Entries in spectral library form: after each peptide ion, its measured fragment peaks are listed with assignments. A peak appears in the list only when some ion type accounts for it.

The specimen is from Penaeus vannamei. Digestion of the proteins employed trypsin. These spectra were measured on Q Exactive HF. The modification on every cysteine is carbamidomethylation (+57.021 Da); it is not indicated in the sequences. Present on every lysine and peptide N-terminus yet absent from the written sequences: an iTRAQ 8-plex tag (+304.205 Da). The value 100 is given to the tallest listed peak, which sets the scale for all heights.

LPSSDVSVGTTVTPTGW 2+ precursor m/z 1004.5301
BEGIN PEAKS
x=418.289 y=100 [b(1)]
x=460.218 y=89 [y(4)]
x=199.107 y=46 [int. TP]
x=561.265 y=31 [y(5)]
x=171.112 y=30 [int. TP-CO]
x=205.097 y=25 [y(1)]
x=262.118 y=23 [y(2)]
x=804.434 y=18 [b(5)]
x=903.503 y=16 [b(6)]
x=238.118 y=16 [int. PTG-H2O]
x=363.165 y=15 [y(3)]
x=256.128 y=14 [int. PTG]
x=990.535 y=12 [b(7)]
x=1089.602 y=11 [b(8)]
x=972.525 y=11 [b(7)-H2O]
x=387.151 y=9 [int. PSSD]
x=390.295 y=8 [a(1)]
x=357.176 y=7 [int. TPTG]
x=442.206 y=7 [y(4)-H2O]
x=1071.588 y=7 [b(8)-H2O]
x=1146.629 y=6 [b(9)]
x=181.096 y=6 [int. TP-H2O]
x=159.091 y=6 [immonium W]
x=1330.696 y=6 [b(11)-H2O]
x=201.123 y=5 [int. TV]
x=300.155 y=5 [int. TPT]
x=486.217 y=5 [int. PSSDV]
x=573.250 y=4 [int. PSSDVS]
x=1447.786 y=4 [b(12)]
x=345.155 y=4 [y(3)-H2O]
x=1549.816 y=3 [b(13) isotope]
x=1348.718 y=3 [b(11)]
x=1548.824 y=3 [b(13)]
x=1429.765 y=3 [b(12)-H2O]
x=1247.669 y=3 [b(10)]
x=1530.814 y=3 [b(13)-H2O]
x=543.253 y=3 [y(5)-H2O]
x=302.170 y=3 [int. TTV]
x=602.374 y=3 [b(3)]
x=1229.655 y=3 [b(10)-H2O]
x=185.092 y=3 [int. PS]
x=159.076 y=3 [int. GT]
x=1061.605 y=3 [a(8)]
x=282.143 y=2 [int. TPT-H2O]
x=157.097 y=2 [int. VG]
x=244.107 y=2 [y(2)-H2O]
x=173.128 y=2 [int. TV-CO]
x=284.157 y=2 [int. TTV-H2O]
x=875.512 y=2 [a(6)]
x=689.406 y=2 [b(4)]
END PEAKS
Estimated confidence: near certain, 99%

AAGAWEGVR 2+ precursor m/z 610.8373
BEGIN PEAKS
x=175.119 y=100 [y(1)]
x=845.428 y=84 [y(8)]
x=376.243 y=83 [b(1)]
x=331.208 y=78 [y(3)]
x=305.209 y=64 [tag ion]
x=774.392 y=43 [y(7)]
x=575.345 y=32 [b(4)]
x=447.283 y=26 [b(2)]
x=158.092 y=20 [y(1)-NH3]
x=159.091 y=19 [immonium W]
x=947.478 y=18 [b(7)]
x=314.181 y=17 [y(3)-NH3]
x=890.460 y=15 [b(6)]
x=717.364 y=12 [y(6)]
x=504.303 y=12 [b(3)]
END PEAKS
Estimated confidence: near certain, 99%

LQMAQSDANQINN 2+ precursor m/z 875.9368
BEGIN PEAKS
x=418.291 y=100 [b(1)]
x=546.349 y=69 [b(2)]
x=247.104 y=56 [y(2)]
x=677.391 y=48 [b(3)]
x=748.427 y=48 [b(4)]
x=230.077 y=44 [y(2)-NH3]
x=1078.545 y=32 [b(7)]
x=133.061 y=23 [y(1)]
x=1149.580 y=19 [b(8)]
x=101.071 y=18 [immonium Q]
x=1263.625 y=17 [b(9)]
x=1391.687 y=15 [b(10)]
x=390.297 y=12 [a(1)]
x=963.520 y=12 [b(6)]
x=649.399 y=11 [a(3)]
x=229.094 y=10 [y(2)-H2O]
x=356.194 y=8 [int. NQI]
x=388.143 y=8 [int. SDAN]
x=314.146 y=7 [int. ANQ]
x=518.354 y=7 [a(2)]
x=343.163 y=6 [y(3)-NH3]
x=429.171 y=6 [int. DANQ]
END PEAKS
Estimated confidence: near certain, 99%

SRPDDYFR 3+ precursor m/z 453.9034
BEGIN PEAKS
x=438.228 y=100 [b(5)^2+]
x=175.119 y=74 [y(1)]
x=136.075 y=64 [immonium Y]
x=485.250 y=50 [y(3)]
x=600.278 y=36 [y(4)]
x=380.715 y=35 [b(4)^2+]
x=812.354 y=30 [y(6)]
x=112.087 y=28 [immonium R-NH3]
x=274.674 y=21 [b(2)^2+]
x=158.093 y=15 [y(1)-NH3]
x=392.241 y=13 [b(1)]
x=519.759 y=12 [b(6)^2+]
x=531.314 y=11 [b(2)-NH3]
x=715.306 y=11 [y(5)]
END PEAKS
Estimated confidence: near certain, 99%